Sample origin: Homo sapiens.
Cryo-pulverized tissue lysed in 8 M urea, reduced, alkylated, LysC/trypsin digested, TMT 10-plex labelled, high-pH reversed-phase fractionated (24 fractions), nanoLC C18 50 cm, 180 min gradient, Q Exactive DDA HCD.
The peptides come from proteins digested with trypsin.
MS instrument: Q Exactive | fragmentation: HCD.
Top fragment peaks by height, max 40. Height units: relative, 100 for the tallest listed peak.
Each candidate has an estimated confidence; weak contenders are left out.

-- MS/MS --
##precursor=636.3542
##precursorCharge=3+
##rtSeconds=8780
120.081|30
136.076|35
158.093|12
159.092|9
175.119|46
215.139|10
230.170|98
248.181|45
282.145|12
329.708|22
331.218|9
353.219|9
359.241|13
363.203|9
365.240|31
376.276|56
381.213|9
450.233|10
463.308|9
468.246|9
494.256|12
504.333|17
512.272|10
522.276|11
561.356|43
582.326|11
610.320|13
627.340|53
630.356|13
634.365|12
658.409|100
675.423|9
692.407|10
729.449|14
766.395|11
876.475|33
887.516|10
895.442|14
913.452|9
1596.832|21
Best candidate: [+229.1629]-TYLFK[+229.1629]GSQYWR (90%)
Mods: a TMT 6/10/11-plex tag on the N-terminus and a TMT 6/10/11-plex tag on K5; Elemental formula: C86[13C]8H137N19[15N]2O21; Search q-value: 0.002; Observed mass: 1906.041 Da; Order taken from the database: Y2-Q8, Y9-W10
Fragment annotation: Imm-F (120.081); Imm-Y (136.076); y1-NH3 (158.093); Imm-W (159.092); y1 (175.119); cleaved tag (230.170); b1 (331.218); p-H2O^3 (630.356); b8^2 (692.407)